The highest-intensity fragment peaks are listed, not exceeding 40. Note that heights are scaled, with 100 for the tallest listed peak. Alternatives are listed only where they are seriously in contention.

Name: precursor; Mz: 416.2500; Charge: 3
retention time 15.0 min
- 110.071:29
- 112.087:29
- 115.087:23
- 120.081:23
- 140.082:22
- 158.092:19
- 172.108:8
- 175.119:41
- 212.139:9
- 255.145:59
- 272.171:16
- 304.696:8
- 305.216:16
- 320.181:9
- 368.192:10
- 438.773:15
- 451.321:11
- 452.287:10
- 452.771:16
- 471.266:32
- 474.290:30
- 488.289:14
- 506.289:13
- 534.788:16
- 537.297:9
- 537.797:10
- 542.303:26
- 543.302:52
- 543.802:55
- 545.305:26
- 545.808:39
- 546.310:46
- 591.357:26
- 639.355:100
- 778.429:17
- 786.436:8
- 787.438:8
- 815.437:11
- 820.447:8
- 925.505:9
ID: [TMTpro]-FRPAGAAPR (very strong, 99%)
Calculated mass: 1245.7267 Da; Mass error: +1.2 ppm; Precursor neutral mass: 1245.728 Da
Peak assignments:
175.119,y1 +R
272.171,y2 +P
172.108,y3 2+ +A
471.266,y5 +GA
542.303,y6 +A
639.355,y7 +P
320.181,y7 2+
452.287,b1 +[TMTpro]-F
304.696,b2 2+ +R
452.771,b6 2+
488.289,b7 2+ +A
158.092,y1-NH3
255.145,y2-NH3
778.429,y8-NH3
591.357,b2-NH3
368.192,internal PAGAA
112.087,imm R-NH3
120.081,imm F
305.216,tag ion

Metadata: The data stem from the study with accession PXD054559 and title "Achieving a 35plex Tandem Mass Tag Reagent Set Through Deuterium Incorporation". In terms of species, the sample is from Homo sapiens. Experimental condition: material: cells. For digestion, trypsin was used. Fragmentation: HCD.